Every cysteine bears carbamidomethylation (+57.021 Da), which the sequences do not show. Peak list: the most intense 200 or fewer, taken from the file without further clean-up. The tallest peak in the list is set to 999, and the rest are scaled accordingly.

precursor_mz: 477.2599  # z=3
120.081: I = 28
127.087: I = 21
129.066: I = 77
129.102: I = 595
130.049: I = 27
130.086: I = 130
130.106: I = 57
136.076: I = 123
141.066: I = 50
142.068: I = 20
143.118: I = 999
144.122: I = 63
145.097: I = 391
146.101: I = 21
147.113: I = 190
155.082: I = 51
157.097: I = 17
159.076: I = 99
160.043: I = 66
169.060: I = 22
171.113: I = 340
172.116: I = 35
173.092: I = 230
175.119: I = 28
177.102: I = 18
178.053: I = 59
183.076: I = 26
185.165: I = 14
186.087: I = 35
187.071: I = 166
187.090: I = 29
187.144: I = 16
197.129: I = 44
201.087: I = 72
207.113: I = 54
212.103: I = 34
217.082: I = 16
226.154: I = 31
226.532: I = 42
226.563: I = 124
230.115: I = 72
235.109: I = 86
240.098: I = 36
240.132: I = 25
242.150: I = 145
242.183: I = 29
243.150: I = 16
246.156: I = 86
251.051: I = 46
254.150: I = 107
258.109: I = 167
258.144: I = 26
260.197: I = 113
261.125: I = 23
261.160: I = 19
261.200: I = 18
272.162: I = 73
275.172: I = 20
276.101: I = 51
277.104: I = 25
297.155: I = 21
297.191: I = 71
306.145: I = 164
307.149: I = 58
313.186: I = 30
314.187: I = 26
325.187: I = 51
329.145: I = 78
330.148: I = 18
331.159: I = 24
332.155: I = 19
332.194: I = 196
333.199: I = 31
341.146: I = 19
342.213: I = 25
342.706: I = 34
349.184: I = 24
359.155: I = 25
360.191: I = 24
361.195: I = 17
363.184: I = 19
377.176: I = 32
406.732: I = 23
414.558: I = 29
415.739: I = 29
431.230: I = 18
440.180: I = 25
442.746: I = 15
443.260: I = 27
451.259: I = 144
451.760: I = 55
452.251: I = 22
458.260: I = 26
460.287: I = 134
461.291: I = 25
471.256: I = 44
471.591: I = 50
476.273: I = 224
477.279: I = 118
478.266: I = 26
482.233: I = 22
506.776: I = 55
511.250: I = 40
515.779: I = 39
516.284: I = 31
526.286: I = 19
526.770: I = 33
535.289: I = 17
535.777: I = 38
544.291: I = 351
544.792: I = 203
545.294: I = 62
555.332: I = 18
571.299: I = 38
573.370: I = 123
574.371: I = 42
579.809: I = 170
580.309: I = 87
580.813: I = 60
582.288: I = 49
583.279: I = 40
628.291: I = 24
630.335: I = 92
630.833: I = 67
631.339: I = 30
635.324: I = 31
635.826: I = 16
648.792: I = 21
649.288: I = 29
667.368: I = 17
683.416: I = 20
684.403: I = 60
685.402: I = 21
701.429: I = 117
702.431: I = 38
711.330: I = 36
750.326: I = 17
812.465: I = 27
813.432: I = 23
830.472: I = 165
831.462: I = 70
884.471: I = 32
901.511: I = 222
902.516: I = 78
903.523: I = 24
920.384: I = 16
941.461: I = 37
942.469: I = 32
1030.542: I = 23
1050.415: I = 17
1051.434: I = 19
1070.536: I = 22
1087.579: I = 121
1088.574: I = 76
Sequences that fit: {"GLTAGEAEQLKGQK": "99%"}
Intensity explained: 72%
Bonds covered: 12 of 13
Protein: ABC-type dipeptide transport system, periplasmic component (Ferpe_1462, H9UDD8)
Termini: one end was not made by the enzyme
Peaks accounted for:
129.066,internal AG
129.102,y1-H2O
130.086,y1-NH3
130.106,y1-H2O iso1
143.118,a2
144.122,a2 iso1
145.097,internal TA-CO
146.101,internal TA-CO iso1
147.113,y1
155.082,internal TA-H2O
159.076,internal GE-CO
169.060,internal GE-H2O
171.113,b2
172.116,b2 iso1
173.092,internal TA
183.076,internal EA-H2O
186.087,internal GQ
187.071,internal GE
201.087,internal EA
212.103,internal TAG-H2O
230.115,internal TAG
240.098,internal EQ-H2O
242.150,internal QL
254.150,b3-H2O
258.109,internal EQ
258.144,y2-NH3
272.162,b3
275.172,y2
325.187,b4-H2O
329.145,internal AEQ
330.148,internal AEQ iso1
332.194,y3
333.199,y3 iso1
342.706,y6-NH3++
359.155,internal TAGE
406.732,y7-H2O++
415.739,y7++
442.746,y8-NH3++
443.260,y4-NH3
451.259,y8++
451.760,y8++ iso1
460.287,y4
461.291,y4 iso1
471.256,p-H2O+++
471.591,p-H2O+++ iso1
506.776,y9-H2O++
511.250,b6-H2O
515.779,y9++
516.284,y9++ iso1
535.289,y10-H2O++
535.777,y10-NH3++
544.291,y10++
544.792,y10++ iso1
545.294,y10++ iso2
571.299,y11-NH3++
573.370,y5
574.371,y5 iso1
579.809,y11++
580.309,y11++ iso1
580.813,y11++ iso2
582.288,b7-H2O
630.335,y12++
630.833,y12++ iso1
631.339,y12++ iso2
684.403,y6-NH3
685.402,y6-NH3 iso1
701.429,y6
702.431,y6 iso1
711.330,b8-H2O
812.465,y7-H2O
830.472,y7
901.511,y8
902.516,y8 iso1
903.523,y8 iso2
1030.542,y9
1087.579,y10
1088.574,y10 iso1

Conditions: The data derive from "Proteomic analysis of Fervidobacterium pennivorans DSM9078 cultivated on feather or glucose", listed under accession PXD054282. This sample is of Fervidobacterium pennivorans DSM 9078 origin. Sample details: strain: DSM 9078; genome: CP003260. The proteins underwent trypsin digestion. The instrument in this experiment was Orbitrap Exploris 480.